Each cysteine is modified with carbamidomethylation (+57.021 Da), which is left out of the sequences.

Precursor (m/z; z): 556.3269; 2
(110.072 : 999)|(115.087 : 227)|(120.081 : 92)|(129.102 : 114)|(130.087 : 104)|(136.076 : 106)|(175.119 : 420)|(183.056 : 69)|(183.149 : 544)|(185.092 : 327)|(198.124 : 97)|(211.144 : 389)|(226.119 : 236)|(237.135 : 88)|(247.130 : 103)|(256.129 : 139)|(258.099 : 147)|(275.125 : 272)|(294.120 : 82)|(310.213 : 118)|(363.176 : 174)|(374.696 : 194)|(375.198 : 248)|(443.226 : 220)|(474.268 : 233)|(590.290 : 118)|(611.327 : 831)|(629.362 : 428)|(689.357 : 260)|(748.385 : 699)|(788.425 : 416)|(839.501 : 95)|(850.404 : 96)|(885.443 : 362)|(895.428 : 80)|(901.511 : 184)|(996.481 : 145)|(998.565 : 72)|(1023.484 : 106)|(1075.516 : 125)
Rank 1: IPIVVEQTGR, confident, 99%
Modified residues: none; Chemical formula: C49H86N14O15; Monoisotopic mass: 1110.6397 Da; Precursor error: -0.4 ppm; Explained intensity: 26%; Bond coverage: 6 of 9; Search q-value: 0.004; Observed mass: 1110.639 Da; Specificity: one end was not made by the enzyme; Stretches of unproven order: E6-G9
Marked peaks: 175.119 -> y1 | 183.149 -> a2 | 211.144 -> b2 | 310.213 -> int(PIV) | 590.290 -> y5 | 689.357 -> y6 | 788.425 -> y7 | 901.511 -> y8 | 998.565 -> y9

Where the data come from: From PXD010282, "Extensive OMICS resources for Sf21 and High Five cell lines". The study covers Spodoptera frugiperda and Trichoplusia ni. The sample: strain: Sf21; material: cells; extract: tryptic peptides, high pH reversed-phase prefractionated; method: MaxQuant Andromeda peak list, HCD FTMS. Proteolytic enzyme: trypsin. The peak lists were processed by MaxQuant, which moves fragments of known charge to their 1+ m/z.